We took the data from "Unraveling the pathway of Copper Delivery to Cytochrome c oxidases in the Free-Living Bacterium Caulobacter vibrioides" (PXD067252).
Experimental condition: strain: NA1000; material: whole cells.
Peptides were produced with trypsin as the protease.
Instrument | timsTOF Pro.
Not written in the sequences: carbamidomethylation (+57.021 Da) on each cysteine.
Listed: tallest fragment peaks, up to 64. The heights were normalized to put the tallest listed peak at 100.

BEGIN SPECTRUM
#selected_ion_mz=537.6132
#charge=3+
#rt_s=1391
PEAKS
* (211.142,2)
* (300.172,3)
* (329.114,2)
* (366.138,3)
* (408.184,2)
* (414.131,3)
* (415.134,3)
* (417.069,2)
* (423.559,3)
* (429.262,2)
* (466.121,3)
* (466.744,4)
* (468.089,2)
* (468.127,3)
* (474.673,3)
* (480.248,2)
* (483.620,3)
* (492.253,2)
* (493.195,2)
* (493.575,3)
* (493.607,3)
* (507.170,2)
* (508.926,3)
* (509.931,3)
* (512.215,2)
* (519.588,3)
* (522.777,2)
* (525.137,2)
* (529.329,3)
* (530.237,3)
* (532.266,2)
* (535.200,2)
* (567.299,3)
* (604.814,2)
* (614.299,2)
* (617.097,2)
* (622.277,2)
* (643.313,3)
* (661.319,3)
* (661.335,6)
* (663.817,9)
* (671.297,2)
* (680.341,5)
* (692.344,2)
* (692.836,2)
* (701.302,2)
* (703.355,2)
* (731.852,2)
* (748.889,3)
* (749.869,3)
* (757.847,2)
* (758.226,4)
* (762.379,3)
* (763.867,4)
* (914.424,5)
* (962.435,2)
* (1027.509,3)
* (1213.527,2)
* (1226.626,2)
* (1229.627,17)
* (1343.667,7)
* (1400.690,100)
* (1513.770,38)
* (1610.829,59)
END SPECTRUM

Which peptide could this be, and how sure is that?
PIGNGQLNREELDR
Certainty: confident
Other candidates: none

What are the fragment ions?
y4+ at 532.266, y5+ at 661.319, y8++ at 522.777, y10+ at 1229.627, y11+ at 1343.667, y12+ at 1400.690, y13+ at 1513.770, b2+ at 211.142, b6+ at 567.299, b11++ at 604.814, b12++ at 661.335, y5-H2O+ at 643.313, y7-NH3+ at 914.424, y8-NH3+ at 1027.509, y11-NH3++ at 663.817, y12-NH3++ at 692.344, y13-NH3++ at 748.889, precursor+ at 1610.829